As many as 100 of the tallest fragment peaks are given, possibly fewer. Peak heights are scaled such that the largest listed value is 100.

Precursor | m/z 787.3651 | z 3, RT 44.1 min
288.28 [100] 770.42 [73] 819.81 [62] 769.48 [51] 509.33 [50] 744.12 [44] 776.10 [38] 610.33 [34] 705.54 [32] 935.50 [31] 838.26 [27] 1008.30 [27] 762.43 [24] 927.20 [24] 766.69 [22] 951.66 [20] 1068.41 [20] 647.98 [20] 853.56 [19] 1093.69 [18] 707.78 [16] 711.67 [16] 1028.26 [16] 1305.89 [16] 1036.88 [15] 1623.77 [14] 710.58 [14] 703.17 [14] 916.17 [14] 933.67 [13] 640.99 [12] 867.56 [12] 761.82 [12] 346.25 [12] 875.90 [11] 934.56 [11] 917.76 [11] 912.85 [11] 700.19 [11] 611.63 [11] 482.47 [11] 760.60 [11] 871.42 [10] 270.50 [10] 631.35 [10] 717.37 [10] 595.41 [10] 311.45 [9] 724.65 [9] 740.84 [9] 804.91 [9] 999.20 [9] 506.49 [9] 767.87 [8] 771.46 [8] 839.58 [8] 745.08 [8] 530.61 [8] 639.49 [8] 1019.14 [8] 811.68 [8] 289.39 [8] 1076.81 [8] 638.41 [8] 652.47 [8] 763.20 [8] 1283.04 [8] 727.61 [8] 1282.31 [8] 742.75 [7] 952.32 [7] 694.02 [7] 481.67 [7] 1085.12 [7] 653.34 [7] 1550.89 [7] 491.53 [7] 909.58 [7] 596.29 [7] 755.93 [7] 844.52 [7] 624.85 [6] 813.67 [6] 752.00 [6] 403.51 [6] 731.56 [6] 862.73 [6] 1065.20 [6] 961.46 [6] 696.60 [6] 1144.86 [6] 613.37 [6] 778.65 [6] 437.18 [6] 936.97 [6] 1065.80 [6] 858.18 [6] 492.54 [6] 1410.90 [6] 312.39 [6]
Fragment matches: y3 = 346.25, y4 = 509.33, y5 = 610.33, b11^2 = 640.99, b12^2 = 705.54, y13^2 or b13^2 = 761.82, b14^2 = 819.81, y7 or b7 = 838.26, b15^2 = 875.90, b8 = 935.50, y8 = 951.66, b17-18^2 = 999.20, b17^2 = 1008.30, b18^2 = 1036.88, y18^2 = 1068.41, b19^2 = 1093.69
Rank 1: KPGM(ox)FFNPEESELDLTYGNR (very weak, 35%) or KP(ox)GMFFNPEESELDLTYGNR (very weak, 30%) or KPGMFFNP(ox)EESELDLTYGNR (very weak, 5%) or something else (very weak, 30%)
The doubt is over which residue is modified.

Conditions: The sample was sourced from Homo sapiens. Conditions of this sample: strain: HEK293T; material: Flag-immunopurified G6PD from cells; genotype: G6PD site-specific acetyl-lysine K432; extract: in-gel trypsin digest of G6PD band. The protease used was trypsin. Mass spectrometer: LTQ Orbitrap. Fragmentation method: CID. Low-resolution MS/MS; allow 0.5 m/z on fragment masses.